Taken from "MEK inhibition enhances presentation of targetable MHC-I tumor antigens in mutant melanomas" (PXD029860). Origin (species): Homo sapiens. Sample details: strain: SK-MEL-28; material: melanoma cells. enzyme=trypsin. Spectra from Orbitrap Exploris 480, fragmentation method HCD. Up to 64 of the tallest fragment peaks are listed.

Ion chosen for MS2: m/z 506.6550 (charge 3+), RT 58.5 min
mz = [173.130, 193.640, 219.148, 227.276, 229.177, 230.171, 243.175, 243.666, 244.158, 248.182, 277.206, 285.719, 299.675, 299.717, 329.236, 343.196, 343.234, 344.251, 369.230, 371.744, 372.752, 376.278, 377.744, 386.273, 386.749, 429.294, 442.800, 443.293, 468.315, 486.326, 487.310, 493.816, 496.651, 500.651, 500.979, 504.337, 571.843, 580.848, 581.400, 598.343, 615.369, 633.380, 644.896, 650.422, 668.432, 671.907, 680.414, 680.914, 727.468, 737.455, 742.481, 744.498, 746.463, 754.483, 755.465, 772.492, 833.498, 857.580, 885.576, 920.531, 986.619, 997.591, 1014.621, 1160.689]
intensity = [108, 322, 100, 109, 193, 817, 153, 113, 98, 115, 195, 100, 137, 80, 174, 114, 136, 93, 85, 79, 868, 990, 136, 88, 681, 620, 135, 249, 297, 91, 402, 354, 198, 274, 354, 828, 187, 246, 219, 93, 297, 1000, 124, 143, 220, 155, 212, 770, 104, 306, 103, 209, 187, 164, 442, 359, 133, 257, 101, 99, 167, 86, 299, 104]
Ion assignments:
193.640  b(1)++
230.171  tag ion
243.175  b(2)++
244.158  y(2)-NH3++
299.717  b(3)++
343.234  b(4)++
376.278  y(1)
377.744  b(5)-H2O++
386.273  b(1)
386.749  b(5)++
443.293  b(6)++
468.315  b(2)-NH3
486.326  y(2)-H2O
487.310  y(2)-NH3
500.651  precursor-H2O+++
500.979  precursor-NH3+++
504.337  y(2)
571.843  b(8)++
581.400  b(3)-NH3
615.369  y(3)-H2O
633.380  y(3)
668.432  b(4)-NH3
744.498  a(5)
746.463  y(4)
754.483  b(5)-H2O
755.465  b(5)-NH3
772.492  b(5)
833.498  y(5)
857.580  a(6)
885.576  b(6)
920.531  y(6)
986.619  a(7)
997.591  b(7)-NH3
1014.621  b(7)
Candidate: (+229.16)-RVISSIEQK(+229.16)
Conf.: 50%
Runners-up: (+229.16)-RVLSSIEQK(+229.16) - 50%
These differ only by I and L, which have the same mass.
Observed mass: 1516.943 Da